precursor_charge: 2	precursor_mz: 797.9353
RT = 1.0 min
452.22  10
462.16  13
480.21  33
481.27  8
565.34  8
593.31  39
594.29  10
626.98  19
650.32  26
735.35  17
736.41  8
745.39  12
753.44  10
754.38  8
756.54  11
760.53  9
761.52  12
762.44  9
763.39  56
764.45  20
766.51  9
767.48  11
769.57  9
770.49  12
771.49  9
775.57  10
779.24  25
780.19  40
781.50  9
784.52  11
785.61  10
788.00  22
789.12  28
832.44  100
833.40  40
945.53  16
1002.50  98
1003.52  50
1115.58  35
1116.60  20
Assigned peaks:
452.22 a5
462.16 b5-H2O
480.21 b5
481.27 b5 M+1
565.34 a6
593.31 b6
594.29 b6 M+1
626.98 y11^2
650.32 b7
735.35 y6
736.41 y6 M+1
745.39 b8-H2O
756.54 y14^2
763.39 b8
764.45 b8 M+1
789.12 precursor-H2O^2
832.44 y7
833.40 y7 M+1
945.53 y8
1002.50 y9
1003.52 y9 M+1
1115.58 y10
1116.60 y10 M+1
ID: [Delta:H(2)C(2)]-GGTTHLGLPVFNTVR (0.80)

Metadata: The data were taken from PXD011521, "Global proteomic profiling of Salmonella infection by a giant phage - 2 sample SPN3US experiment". The enzyme used for digestion was trypsin. Analysis was carried out on LTQ Orbitrap Velos. Fragment masses are of low resolution, good to about 0.5 m/z.